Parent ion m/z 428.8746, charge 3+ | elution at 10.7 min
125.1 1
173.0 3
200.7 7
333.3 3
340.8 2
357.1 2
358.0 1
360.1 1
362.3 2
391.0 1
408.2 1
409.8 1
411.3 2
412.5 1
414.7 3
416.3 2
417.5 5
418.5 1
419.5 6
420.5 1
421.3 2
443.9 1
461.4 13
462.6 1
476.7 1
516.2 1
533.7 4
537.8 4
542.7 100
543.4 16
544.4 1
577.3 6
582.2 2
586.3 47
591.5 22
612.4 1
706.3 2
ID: LSYSKEDESAR, probability 0.99
Calculated mass: 1283.5994 Da
Precursor mass error: +2.0 ppm
Taxon: Trichococcus patagoniensis
Precursor neutral mass: 1283.602 Da
Residues whose order the peaks leave open: S4-K5, D7-E8, S9-R11
Matched peaks: {"333.3": "y3+", "461.4": "y8++", "533.7": "y9-H2O++", "542.7": "y9++", "577.3": "y5+", "586.3": "y10++", "706.3": "y6+"}

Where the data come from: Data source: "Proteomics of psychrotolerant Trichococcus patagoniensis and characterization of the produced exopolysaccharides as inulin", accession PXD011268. Sampled organism(s): Trichococcus patagoniensis. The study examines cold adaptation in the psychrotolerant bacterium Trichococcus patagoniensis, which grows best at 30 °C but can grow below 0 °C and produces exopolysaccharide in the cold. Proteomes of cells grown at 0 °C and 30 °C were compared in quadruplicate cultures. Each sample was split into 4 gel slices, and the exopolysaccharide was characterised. Sample conditions: strain: DSM 18806T; material: cells; treatment: growth at 0 °C; extract: French press lysate, in-gel tryptic digest; fraction: gel slice c. Proteolytic enzyme: trypsin. Fragmentation was carried out by CID, with LTQ Orbitrap as the instrument. Low-resolution MS/MS; allow 0.5 m/z on fragment masses.